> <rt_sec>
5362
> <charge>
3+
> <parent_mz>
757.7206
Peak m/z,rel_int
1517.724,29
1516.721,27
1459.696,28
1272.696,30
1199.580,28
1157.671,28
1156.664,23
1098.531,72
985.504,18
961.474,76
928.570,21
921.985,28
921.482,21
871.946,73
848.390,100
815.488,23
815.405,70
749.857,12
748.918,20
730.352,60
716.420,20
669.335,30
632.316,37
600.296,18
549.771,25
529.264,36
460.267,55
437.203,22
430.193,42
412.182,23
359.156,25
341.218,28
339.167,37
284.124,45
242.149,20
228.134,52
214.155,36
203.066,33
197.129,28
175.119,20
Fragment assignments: y1 = 175.119 | b2 = 203.066 | internal VGA = 228.134 | b3-H2O = 284.124 | internal GAVI = 341.218 | b4 = 359.156 | b5-H2O = 412.182 | b5 = 430.193 | y3 = 460.267 | b6 = 529.264 | y9 2+ = 549.771 | y10 2+ = 600.296 | y5 = 632.316 | y12 2+ = 730.352 | y13-H2O 2+ = 749.857 | y14 2+ = 815.405 | y7 = 848.390 | y15 2+ = 871.946 | y16 2+ = 921.482 | y16 2+ iso1 = 921.985 | y8 = 961.474 | y18 2+ = 985.504 | y9 = 1098.531 | y10 = 1199.580 | y12 = 1459.696 | y13 = 1516.721 | y13 iso1 = 1517.724
Proposed peptide: DSVGAVILGPYTHLSEGDWVR (almost certain)
Modified residues: none
Chemical formula: C102H155N27O32
Calculated monoisotopic mass: 2270.1331 Da
Cleavages seen: 15 of 20
Source protein: ATP synthase subunit alpha (atpA, A0A2K8UG47)
Position in protein: 74-94
Protein's organism: Candidatus Thiodictyon
Neutral mass: 2270.140 Da
Probable co-eluting peptide: QLDPMLVEEVIVK (2+, m/z 756.92): b2 = 242.149 | y6 = 716.420 | y7 = 815.488 | y8 = 928.570 | y10 = 1156.664

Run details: This sample is of Candidatus Thiodictyon syntrophicum str. Cad16 origin. The sample: strain: Cad16T; genome: GCA_002813775.1; material: cells from in situ dialysis bag culture; medium: autotrophic Pfennig's medium II; setting: Lake Cadagno chemocline, in situ. Peptides were generated by digestion with trypsin. How were the spectra acquired? On Q Exactive, using HCD.